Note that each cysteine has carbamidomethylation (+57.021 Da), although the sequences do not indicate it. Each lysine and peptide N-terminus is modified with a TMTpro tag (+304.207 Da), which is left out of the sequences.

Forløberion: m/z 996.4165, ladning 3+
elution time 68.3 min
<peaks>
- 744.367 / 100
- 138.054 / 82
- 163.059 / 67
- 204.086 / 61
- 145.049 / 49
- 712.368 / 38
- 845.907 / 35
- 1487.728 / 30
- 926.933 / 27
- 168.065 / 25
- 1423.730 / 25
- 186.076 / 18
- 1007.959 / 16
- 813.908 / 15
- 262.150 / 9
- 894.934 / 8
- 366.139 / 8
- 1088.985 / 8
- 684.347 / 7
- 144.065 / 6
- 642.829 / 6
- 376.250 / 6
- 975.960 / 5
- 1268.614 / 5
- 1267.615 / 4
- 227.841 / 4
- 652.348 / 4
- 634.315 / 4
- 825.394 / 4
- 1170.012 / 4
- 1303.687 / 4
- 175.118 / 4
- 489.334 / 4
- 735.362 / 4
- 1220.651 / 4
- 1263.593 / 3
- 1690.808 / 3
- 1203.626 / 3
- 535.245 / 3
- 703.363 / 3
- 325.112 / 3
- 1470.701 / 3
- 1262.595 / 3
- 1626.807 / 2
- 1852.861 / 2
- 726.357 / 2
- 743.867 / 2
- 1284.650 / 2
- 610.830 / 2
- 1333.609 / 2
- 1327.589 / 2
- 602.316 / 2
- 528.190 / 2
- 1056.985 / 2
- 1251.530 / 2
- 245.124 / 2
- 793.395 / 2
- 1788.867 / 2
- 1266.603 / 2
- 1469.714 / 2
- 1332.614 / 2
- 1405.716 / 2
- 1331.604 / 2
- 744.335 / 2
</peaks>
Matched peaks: 138.054: oxonium HexNAc fragment; 144.065: oxonium HexNAc fragment; 168.065: oxonium HexNAc-2H2O; 175.118: y1; 186.076: oxonium HexNAc-H2O; 204.086: oxonium HexNAc; 245.124: y2-NH3; 262.150: y2; 366.139: oxonium HexHexNAc; 376.250: b1; 489.334: b2; 528.190: oxonium Hex2HexNAc; 535.245: y5; 642.829: Y0++; 744.367: Y1++; 845.907: Y2++; 926.933: Y3++; 1007.959: Y4++; 1088.985: Y5++; 1284.650: Y0; 1487.728: Y1; 1690.808: Y2; 1852.861: Y3
Putative peptide: ALM[Oxidation]N[Glycan:HexNAc2Hex8]GSESR (prob. 90%)
Chemical formula: C109[13C]7H196N16[15N]2O69S
Monoisotopic mass: 2986.2278 Da
Mass error: -0.0 ppm
Backbone bonds with an ion: 5 of 8
Measured neutral mass: 2986.228 Da

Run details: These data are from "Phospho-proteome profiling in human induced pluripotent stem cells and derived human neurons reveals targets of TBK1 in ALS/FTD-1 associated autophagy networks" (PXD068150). This sample is of Homo sapiens origin. Sample details: method: TMTpro 18-plex, Orbitrap HCD MS2. For digestion, trypsin was used. Precursors were fragmented using HCD.